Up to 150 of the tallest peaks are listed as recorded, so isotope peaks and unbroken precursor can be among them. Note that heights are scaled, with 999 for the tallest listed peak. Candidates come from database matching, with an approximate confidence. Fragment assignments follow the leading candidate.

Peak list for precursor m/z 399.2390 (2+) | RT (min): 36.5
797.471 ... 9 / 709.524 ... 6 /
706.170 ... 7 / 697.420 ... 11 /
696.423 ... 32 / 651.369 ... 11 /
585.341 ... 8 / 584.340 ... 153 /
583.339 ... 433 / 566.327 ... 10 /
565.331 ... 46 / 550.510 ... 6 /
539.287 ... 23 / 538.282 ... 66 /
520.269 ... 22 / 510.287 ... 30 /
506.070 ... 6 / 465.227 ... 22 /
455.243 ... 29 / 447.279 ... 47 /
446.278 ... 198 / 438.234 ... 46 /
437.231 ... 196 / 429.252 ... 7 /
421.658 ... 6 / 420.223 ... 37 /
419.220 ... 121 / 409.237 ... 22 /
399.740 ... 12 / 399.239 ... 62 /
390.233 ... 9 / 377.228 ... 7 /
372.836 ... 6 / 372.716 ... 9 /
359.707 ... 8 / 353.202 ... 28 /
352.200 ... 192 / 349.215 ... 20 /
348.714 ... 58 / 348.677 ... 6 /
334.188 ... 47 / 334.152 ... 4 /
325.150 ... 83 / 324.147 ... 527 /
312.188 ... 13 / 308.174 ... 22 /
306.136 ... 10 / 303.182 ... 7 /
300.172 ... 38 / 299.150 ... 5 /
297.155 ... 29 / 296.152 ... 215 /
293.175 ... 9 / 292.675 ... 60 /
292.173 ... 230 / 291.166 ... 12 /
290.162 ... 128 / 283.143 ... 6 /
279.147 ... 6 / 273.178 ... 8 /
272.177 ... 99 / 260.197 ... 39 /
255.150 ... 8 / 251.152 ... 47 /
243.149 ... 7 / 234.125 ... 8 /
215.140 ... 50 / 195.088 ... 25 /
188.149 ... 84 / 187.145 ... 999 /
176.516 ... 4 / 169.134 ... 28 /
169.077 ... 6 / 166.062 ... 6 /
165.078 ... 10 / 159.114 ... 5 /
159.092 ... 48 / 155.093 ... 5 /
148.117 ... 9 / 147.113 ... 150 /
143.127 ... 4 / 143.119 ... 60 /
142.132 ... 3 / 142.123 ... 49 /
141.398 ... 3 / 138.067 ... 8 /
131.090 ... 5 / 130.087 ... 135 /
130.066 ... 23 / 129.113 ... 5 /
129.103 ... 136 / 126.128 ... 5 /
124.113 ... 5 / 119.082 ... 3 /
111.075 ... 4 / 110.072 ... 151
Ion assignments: 147.11 = y1 +K, 260.20 = y2 +I, 446.28 = y3 +W, 583.34 = y4 +H, 292.17 = y4^2+, 696.42 = y5 +I, 348.71 = y5^2+, 215.14 = b2 +TI, 352.20 = b3 +H, 538.28 = b4 +W, 651.37 = b5 +I, 129.10 = y1-18, 130.09 = y1-17, 429.25 = y3-17, 565.33 = y4-18, 334.19 = b3-18, 520.27 = b4-18, 187.15 = a2, 510.29 = a4, 390.23 = precursor-18^2+, 399.24 = precursor^2+, 797.47 = precursor, 251.15 = internal-IH, 272.18 = internal-WI-28, 296.15 = internal-HW-28, 300.17 = internal-WI, 324.15 = internal-HW, 437.23 = internal-IHW, 110.07 = imm H, 159.09 = imm W, 111.08 = imm H iso1, 131.09 = y1-17 iso1, 148.12 = y1 iso1, 188.15 = a2 iso1, 273.18 = internal-WI-28 iso1, 292.68 = y4^2+ iso1, 293.18 = y4^2+ iso2, 297.16 = internal-HW-28 iso1, 325.15 = internal-HW iso1, 349.22 = y5^2+ iso1, 353.20 = b3 iso1, 399.74 = precursor^2+ iso1, 438.23 = internal-IHW iso1, 447.28 = y3 iso1, 539.29 = b4 iso1, 584.34 = y4 iso1, 585.34 = y4 iso2, 697.42 = y5 iso1
Ranked matches:
1. TIHWIK	98%
Elemental formula: C39H60N10O8
Monoisotopic mass: 796.4596 Da
Error: +4.9 ppm
Share of listed intensity explained: 86%
Backbone bonds with an ion: 5 of 5
Species: Homo sapiens
Measured neutral mass: 796.463 Da
Order not shown by the fragments: none

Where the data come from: Material from Homo sapiens was analysed. Peptides were produced with trypsin as the protease. Dissociation method: HCD.